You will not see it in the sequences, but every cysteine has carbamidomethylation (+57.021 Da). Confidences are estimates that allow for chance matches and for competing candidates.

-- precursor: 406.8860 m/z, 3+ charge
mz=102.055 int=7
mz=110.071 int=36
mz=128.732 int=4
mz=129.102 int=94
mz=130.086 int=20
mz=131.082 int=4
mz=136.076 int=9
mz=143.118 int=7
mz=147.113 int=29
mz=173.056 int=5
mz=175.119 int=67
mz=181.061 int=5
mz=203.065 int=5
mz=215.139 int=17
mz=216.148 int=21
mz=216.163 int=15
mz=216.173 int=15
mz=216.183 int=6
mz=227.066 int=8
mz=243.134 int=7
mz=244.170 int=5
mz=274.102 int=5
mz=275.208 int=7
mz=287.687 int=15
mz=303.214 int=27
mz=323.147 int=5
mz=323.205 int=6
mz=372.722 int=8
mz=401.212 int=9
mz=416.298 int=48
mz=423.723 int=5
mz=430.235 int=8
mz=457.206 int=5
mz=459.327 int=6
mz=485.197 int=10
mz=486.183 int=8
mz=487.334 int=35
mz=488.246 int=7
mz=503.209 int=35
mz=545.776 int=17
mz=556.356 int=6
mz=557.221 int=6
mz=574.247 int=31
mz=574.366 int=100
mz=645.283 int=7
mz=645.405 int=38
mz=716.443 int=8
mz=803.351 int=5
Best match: KGDSDAASALKR - very strong, 99%
PTMs: none; Theoretical neutral mass: 1217.6364 Da; Mass error: -0.2 ppm; Cleavages seen: 8 of 11; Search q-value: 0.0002; Precursor neutral mass: 1217.636 Da
Assigned peaks: [(173.056, "int GD"), (175.119, "y1"), (203.065, "int DS"), (244.170, "y4++"), (274.102, "int SDA"), (287.687, "y5++"), (303.214, "y2"), (323.147, "b7++"), (323.205, "y6++"), (401.212, "parent-NH3+++"), (416.298, "y3"), (485.197, "b5-H2O"), (486.183, "b5-NH3"), (487.334, "y4"), (503.209, "b5"), (545.776, "y11++"), (556.356, "y5-H2O"), (557.221, "b6-NH3"), (574.247, "b6"), (574.366, "y5"), (645.283, "b7"), (645.405, "y6"), (716.443, "y7"), (803.351, "b9")]

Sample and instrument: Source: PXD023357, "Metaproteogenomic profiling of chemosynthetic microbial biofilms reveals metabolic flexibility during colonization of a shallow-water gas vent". Proteolytic enzyme: trypsin.